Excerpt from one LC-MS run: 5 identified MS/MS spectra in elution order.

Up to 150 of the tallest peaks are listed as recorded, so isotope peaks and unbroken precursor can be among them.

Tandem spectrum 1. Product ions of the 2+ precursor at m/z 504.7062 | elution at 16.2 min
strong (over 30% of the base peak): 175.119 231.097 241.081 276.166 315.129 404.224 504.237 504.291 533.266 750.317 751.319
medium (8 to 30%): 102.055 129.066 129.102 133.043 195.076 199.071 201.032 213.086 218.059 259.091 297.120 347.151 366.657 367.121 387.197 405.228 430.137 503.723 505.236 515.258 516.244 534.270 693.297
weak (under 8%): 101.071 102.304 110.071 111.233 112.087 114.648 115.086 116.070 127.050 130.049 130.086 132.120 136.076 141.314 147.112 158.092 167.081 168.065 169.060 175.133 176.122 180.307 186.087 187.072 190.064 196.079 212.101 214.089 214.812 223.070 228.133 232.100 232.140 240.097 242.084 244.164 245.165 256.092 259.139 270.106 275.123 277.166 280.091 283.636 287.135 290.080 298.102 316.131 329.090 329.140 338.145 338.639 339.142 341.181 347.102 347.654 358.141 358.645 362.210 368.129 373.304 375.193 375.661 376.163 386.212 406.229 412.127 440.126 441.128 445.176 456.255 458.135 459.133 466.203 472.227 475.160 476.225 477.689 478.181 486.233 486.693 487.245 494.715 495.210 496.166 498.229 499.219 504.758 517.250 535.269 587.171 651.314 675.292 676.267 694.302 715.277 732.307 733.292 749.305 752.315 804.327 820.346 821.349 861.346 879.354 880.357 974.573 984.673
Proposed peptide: EEGC[Carbamidomethyl]EQTR (prob. 99%)
Error: +0.0 ppm
Protein match: Kallikrein-11 (KLK11, Q9UBX7)
Labelled peaks: [(175.119, "y1"), (276.166, "y2"), (404.224, "y3"), (533.266, "y4"), (693.297, "y5"), (347.151, "y5^2"), (750.317, "y6"), (375.661, "y6^2"), (879.354, "y7"), (259.091, "b2"), (158.092, "y1-NH3"), (259.139, "y2-NH3"), (386.212, "y3-H2O"), (387.197, "y3-NH3"), (515.258, "y4-H2O"), (516.244, "y4-NH3"), (675.292, "y5-H2O"), (676.267, "y5-NH3"), (338.145, "y5-H2O^2"), (338.639, "y5-NH3^2"), (732.307, "y6-H2O"), (733.292, "y6-NH3"), (366.657, "y6-H2O^2"), (861.346, "y7-H2O"), (241.081, "b2-H2O"), (298.102, "b3-H2O"), (458.135, "b4-H2O"), (587.171, "b5-H2O"), (102.055, "a1"), (231.097, "a2"), (169.060, "int EG-H2O"), (187.072, "int EG"), (190.064, "int GC[Carbamidomethyl]-CO"), (218.059, "int GC[Carbamidomethyl]"), (290.080, "int C[Carbamidomethyl]E"), (329.090, "int EGC[Carbamidomethyl]-H2O"), (347.102, "int EGC[Carbamidomethyl]"), (475.160, "int GC[Carbamidomethyl]EQ"), (101.071, "immonium Q"), (112.087, "immonium R-NH3"), (133.043, "immonium C(cam)"), (176.122, "y1 iso1"), (232.100, "a2 iso1"), (242.084, "b2-H2O iso1"), (339.142, "y5-NH3^2 iso1"), (347.654, "y5^2 iso1"), (376.163, "y6^2 iso1"), (405.228, "y3 iso1"), (406.229, "y3 iso2"), (517.250, "y4-NH3 iso1"), (534.270, "y4 iso1"), (535.269, "y4 iso2"), (694.302, "y5 iso1"), (751.319, "y6 iso1"), (880.357, "y7 iso1")]

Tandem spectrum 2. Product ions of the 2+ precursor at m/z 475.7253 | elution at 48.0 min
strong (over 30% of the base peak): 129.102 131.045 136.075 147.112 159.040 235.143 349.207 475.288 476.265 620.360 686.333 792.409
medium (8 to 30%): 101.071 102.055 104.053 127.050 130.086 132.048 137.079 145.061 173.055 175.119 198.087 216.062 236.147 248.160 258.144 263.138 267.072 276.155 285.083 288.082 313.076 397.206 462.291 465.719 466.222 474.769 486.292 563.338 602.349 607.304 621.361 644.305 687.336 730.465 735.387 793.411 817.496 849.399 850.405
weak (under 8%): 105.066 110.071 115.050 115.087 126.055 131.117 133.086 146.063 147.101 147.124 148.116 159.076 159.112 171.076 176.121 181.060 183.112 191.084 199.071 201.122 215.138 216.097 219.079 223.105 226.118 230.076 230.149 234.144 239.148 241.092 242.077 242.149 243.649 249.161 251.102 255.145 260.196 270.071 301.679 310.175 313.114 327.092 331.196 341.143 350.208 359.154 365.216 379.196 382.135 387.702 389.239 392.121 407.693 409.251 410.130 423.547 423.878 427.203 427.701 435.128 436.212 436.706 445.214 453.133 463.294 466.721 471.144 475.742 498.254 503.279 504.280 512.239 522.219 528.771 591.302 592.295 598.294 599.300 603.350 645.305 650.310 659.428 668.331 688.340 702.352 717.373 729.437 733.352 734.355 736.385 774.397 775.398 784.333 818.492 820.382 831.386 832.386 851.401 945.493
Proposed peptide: [Carbamyl]-DGDGTITTK (prob. 99%)
Error: +0.8 ppm
Labelled peaks: [(147.112, "y1"), (248.160, "y2"), (349.207, "y3"), (462.291, "y4"), (563.338, "y5"), (620.360, "y6"), (735.387, "y7"), (792.409, "y8"), (159.040, "b1"), (216.062, "b2"), (129.102, "y1-H2O"), (130.086, "y1-NH3"), (230.149, "y2-H2O"), (331.196, "y3-H2O"), (602.349, "y6-H2O"), (301.679, "y6-H2O^2"), (717.373, "y7-H2O"), (774.397, "y8-H2O"), (387.702, "y8-H2O^2"), (313.076, "b3-H2O"), (471.144, "b5-H2O"), (131.045, "a1"), (230.076, "int GDG"), (132.048, "a1 iso1"), (148.116, "y1 iso1"), (249.161, "y2 iso1"), (350.208, "y3 iso1"), (463.294, "y4 iso1"), (603.350, "y6-H2O iso1"), (621.361, "y6 iso1"), (736.385, "y7 iso1"), (775.398, "y8-H2O iso1"), (793.411, "y8 iso1")]

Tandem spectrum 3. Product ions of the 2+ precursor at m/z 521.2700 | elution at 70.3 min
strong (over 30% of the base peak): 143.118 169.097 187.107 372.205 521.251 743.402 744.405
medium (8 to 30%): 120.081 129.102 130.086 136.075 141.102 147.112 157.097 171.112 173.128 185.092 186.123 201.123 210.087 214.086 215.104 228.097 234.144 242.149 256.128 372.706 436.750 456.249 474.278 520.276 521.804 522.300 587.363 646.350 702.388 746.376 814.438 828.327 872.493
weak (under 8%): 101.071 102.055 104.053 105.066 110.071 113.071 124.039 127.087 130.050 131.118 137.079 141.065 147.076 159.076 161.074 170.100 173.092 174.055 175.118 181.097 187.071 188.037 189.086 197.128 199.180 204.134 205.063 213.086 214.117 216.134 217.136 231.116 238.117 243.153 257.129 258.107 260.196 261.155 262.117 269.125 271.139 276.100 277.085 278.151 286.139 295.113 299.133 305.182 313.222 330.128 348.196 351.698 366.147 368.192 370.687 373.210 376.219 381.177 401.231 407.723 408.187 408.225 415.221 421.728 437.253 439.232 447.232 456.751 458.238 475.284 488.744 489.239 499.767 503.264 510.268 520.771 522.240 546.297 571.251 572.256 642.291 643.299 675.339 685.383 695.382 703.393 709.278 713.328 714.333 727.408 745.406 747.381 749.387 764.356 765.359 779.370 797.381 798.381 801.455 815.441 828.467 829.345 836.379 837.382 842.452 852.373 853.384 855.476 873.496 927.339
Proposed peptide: [Carbamyl]-SPAPGNVAASK (prob. 99%)
Error: +0.4 ppm
Protein match: Specifically androgen-regulated gene protein (SARG, Q9BW04)
Labelled peaks: [(147.112, "y1"), (234.144, "y2"), (305.182, "y3"), (376.219, "y4"), (646.350, "y7"), (743.402, "y8"), (372.205, "y8^2"), (814.438, "y9"), (407.723, "y9^2"), (456.249, "y10^2"), (228.097, "b2"), (299.133, "b3"), (129.102, "y1-H2O"), (130.086, "y1-NH3"), (216.134, "y2-H2O"), (210.087, "b2-H2O"), (271.139, "a3"), (242.149, "int VAA"), (269.125, "int PGN"), (368.192, "int PGNV"), (439.232, "int PGNVA"), (510.268, "int PGNVAA"), (243.153, "int VAA iso1"), (372.706, "y8^2 iso1"), (373.210, "y8^2 iso2"), (408.225, "y9^2 iso1"), (456.751, "y10^2 iso1"), (744.405, "y8 iso1"), (745.406, "y8 iso2"), (815.441, "y9 iso1")]

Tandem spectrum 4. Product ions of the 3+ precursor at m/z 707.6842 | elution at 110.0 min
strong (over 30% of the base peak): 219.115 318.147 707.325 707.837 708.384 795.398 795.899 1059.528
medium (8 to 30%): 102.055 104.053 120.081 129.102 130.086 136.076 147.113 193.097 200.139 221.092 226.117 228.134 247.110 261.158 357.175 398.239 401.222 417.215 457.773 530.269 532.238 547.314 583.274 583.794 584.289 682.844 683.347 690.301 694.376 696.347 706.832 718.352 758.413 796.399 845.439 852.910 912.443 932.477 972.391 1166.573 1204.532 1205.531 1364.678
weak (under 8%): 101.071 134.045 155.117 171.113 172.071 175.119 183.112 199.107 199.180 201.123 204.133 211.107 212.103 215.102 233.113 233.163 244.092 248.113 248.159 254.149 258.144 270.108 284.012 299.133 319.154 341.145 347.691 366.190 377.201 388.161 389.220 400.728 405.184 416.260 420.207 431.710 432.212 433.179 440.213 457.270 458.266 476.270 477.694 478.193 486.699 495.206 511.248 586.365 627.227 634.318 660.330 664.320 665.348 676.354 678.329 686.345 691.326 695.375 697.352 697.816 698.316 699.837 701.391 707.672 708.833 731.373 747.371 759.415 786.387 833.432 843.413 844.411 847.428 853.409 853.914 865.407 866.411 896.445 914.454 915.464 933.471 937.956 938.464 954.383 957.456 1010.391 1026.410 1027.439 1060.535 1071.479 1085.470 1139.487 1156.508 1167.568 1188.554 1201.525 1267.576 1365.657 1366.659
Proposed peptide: M[Oxidation]VAVDPGAPTPEEHAQGAVTK (prob. 90%)
Error: +4.7 ppm
Protein match: Inositol-trisphosphate 3-kinase C (ITPKC, Q96DU7)
Labelled peaks: [(147.113, "y1"), (248.159, "y2"), (1166.573, "y11"), (583.794, "y11^2"), (634.318, "y12^2"), (1364.678, "y13"), (682.844, "y13^2"), (718.352, "y14^2"), (795.398, "y16^2"), (852.910, "y17^2"), (937.956, "y19^2"), (247.110, "b2"), (318.147, "b3"), (417.215, "b4"), (532.238, "b5"), (129.102, "y1-H2O"), (130.086, "y1-NH3"), (201.123, "y4-NH3^2"), (457.270, "y5-H2O"), (786.387, "y16-H2O^2"), (183.112, "b2-CH4SO"), (254.149, "b3-CH4SO"), (219.115, "a2"), (389.220, "a4"), (686.345, "p-CH4SO^3"), (226.117, "int PGA"), (228.134, "int GAV"), (270.108, "int DPG"), (341.145, "int DPGA"), (101.071, "immonium Q"), (102.055, "immonium E"), (104.053, "immonium M"), (248.113, "b2 iso1"), (319.154, "b3 iso1"), (683.347, "y13^2 iso1"), (795.899, "y16^2 iso1"), (796.399, "y16^2 iso2"), (853.409, "y17^2 iso1"), (853.914, "y17^2 iso2"), (938.464, "y19^2 iso1"), (1167.568, "y11 iso1")]

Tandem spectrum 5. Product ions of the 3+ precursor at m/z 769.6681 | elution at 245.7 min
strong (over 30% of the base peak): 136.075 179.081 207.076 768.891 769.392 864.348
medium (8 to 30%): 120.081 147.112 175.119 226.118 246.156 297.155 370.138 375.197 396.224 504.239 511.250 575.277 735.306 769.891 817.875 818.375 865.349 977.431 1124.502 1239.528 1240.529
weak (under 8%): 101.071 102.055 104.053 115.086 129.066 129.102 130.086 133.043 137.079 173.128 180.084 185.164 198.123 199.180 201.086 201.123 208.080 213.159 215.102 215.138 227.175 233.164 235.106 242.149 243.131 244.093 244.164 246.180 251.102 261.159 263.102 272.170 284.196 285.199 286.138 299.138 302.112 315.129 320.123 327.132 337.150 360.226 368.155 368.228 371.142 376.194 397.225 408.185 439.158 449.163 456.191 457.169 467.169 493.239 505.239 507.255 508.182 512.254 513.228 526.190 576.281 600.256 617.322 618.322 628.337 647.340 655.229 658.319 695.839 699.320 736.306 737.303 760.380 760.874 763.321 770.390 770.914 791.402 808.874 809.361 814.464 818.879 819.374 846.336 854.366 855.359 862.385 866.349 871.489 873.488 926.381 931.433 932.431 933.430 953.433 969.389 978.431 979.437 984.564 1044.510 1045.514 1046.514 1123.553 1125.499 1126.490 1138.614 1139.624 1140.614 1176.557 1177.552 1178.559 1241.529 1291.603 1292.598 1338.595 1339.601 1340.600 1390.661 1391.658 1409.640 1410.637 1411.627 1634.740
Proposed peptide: [Carbamyl]-YYSSEPQAVDFLEC[Carbamidomethyl]AEEAR (prob. 99%)
Error: +1.2 ppm
Protein match: Plasminogen activator inhibitor 2 (SERPINB2, P05120)
Labelled peaks: [(175.119, "y1"), (246.156, "y2"), (375.197, "y3"), (504.239, "y4"), (575.277, "y5"), (735.306, "y6"), (368.155, "y6^2"), (864.348, "y7"), (977.431, "y8"), (1124.502, "y9"), (1239.528, "y10"), (1338.595, "y11"), (1409.640, "y12"), (1634.740, "y14"), (817.875, "y14^2"), (207.076, "b1"), (370.138, "b2"), (457.169, "b3"), (969.389, "b8"), (846.336, "y7-H2O"), (808.874, "y14-H2O^2"), (809.361, "y14-NH3^2"), (439.158, "b3-H2O"), (526.190, "b4-H2O"), (655.229, "b5-H2O"), (179.081, "a1"), (198.123, "int PQ-CO"), (201.086, "int AE"), (215.102, "int VD"), (215.138, "int LE-CO"), (226.118, "int PQ"), (233.164, "int FL-CO"), (235.106, "int DF-CO"), (243.131, "int LE"), (251.102, "int YS"), (261.159, "int FL"), (263.102, "int DF"), (286.138, "int AVD"), (297.155, "int PQA"), (396.224, "int PQAV"), (511.250, "int PQAVD"), (658.319, "int PQAVDF"), (101.071, "immonium Q"), (102.055, "immonium E"), (120.081, "immonium F"), (133.043, "immonium C(cam)"), (136.075, "immonium Y"), (137.079, "immonium Y iso1"), (180.084, "a1 iso1"), (208.080, "b1 iso1"), (371.142, "b2 iso1"), (397.225, "int PQAV iso1"), (505.239, "y4 iso1"), (512.254, "int PQAVD iso1"), (576.281, "y5 iso1"), (736.306, "y6 iso1"), (818.375, "y14^2 iso1"), (818.879, "y14^2 iso2"), (819.374, "y14^2 iso3"), (865.349, "y7 iso1"), (866.349, "y7 iso2"), (978.431, "y8 iso1"), (979.437, "y8 iso2"), (1125.499, "y9 iso1"), (1240.529, "y10 iso1"), (1241.529, "y10 iso2"), (1339.601, "y11 iso1"), (1340.600, "y11 iso2"), (1410.637, "y12 iso1")]

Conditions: Biological source: Homo sapiens. The sample: material: primary fallopian tube epithelial cells. Proteins were digested with trypsin. Precursor fragmentation: HCD.